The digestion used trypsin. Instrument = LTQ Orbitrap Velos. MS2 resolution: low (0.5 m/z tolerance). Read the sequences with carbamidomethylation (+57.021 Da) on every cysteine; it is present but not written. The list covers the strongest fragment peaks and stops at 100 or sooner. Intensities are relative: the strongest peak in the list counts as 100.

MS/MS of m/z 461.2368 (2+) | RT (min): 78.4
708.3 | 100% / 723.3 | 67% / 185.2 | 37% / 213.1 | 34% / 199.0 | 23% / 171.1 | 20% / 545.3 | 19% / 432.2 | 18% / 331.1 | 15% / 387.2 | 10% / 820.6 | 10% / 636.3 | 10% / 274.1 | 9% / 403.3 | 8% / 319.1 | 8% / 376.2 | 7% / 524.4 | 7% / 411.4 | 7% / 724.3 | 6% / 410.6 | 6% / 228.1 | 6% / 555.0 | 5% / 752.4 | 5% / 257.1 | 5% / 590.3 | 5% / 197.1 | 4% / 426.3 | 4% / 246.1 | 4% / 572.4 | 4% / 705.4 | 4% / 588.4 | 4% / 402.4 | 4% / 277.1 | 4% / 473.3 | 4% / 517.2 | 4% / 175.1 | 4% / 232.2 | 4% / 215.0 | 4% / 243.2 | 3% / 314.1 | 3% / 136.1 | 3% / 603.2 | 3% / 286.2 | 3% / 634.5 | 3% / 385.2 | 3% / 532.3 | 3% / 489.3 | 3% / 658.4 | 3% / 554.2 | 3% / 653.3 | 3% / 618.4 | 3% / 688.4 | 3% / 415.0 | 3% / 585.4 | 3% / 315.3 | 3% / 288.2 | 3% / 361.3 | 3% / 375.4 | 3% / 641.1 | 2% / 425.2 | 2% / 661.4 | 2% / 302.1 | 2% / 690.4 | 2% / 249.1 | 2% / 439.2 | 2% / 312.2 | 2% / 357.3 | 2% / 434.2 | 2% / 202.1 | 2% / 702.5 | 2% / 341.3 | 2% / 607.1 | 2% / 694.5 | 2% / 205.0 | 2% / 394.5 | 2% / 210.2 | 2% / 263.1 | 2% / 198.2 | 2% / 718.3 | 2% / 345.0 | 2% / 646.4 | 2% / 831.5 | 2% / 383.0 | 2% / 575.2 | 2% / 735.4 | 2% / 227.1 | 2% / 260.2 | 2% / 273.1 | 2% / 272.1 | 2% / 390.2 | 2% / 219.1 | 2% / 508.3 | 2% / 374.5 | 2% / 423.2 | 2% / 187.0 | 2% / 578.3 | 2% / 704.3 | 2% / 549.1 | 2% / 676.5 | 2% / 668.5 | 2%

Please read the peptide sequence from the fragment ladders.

Precursor m/z 461.2368, charge 2+, neutral mass 920.459 Da.

For the y series, read from the C-terminus and start from water plus a proton (19.018):
y1 175.1: +156.1 = R
y2 232.2: +57.1 = G
y3 319.1: +86.9 = S
y5 636.3: +317.2 = a mass that would fit M + W
y6 723.3: +87.0 = S
Going from the last y ion to the whole peptide (MH+): 198.2 = a mass that would fit P + T, or V + V

b ions in order from the N-terminus, measured from a proton (1.007):
b2 199.0: +198.0 = a mass that would fit P + T, or V + V
b3 286.2: +87.2 = S
b5 603.2: +317.0 = a mass that would fit M + W
b6 690.4: +87.2 = S
Step from the last b ion to MH+ less water: 213.1 = a mass that would fit G + R, or N + V

Together the steps give <gap 198.0>S<gap 317.0>SGR, with each open stretch written as its mass.

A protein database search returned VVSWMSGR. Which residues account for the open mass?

- VV: calculated 198.137, observed 198.0
- WM: calculated 317.120, observed 317.0
Calculated mass 920.454 Da; observed 920.459 Da.

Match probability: 0.98
Ions assigned:
a2	171.1
y1	175.1
b2	199.0
y2	232.2
b3	286.2
y3	319.1
y4-H2O	432.2
b5	603.2
y5	636.3
b6	690.4
y6	723.3
y6 isotope	724.3